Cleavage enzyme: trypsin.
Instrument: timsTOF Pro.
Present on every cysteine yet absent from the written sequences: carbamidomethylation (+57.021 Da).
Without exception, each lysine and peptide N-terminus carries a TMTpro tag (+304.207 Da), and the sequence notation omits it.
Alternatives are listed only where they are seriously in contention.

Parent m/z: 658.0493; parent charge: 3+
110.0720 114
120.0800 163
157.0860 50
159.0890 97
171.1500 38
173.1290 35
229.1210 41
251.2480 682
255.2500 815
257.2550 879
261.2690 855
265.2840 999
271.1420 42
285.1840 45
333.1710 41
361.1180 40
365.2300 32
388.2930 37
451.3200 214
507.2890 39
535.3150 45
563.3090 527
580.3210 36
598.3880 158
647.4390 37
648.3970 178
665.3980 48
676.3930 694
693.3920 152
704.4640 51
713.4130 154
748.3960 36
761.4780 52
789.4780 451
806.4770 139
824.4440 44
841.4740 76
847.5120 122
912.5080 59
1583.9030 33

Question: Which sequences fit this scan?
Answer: GSNLLLSAAQDFK [99%]

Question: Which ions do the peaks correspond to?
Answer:
- Imm-F, 120.0800
- internal-AAQ, 271.1420
- y1, 451.3200
- a3, 535.3150
- b3, 563.3090
- y2, 598.3880
- a4, 648.3970
- b4, 676.3930
- y3, 713.4130
- a5, 761.4780
- b5, 789.4780
- y4-NH3, 824.4440
- y4, 841.4740
- y5, 912.5080
Probable second peptide in the scan: MSGLIVGSAFGPVK, 3+, precursor 657.72. Ions: y3 647.4390, b4 693.3920, y4 704.4640, b5 806.4770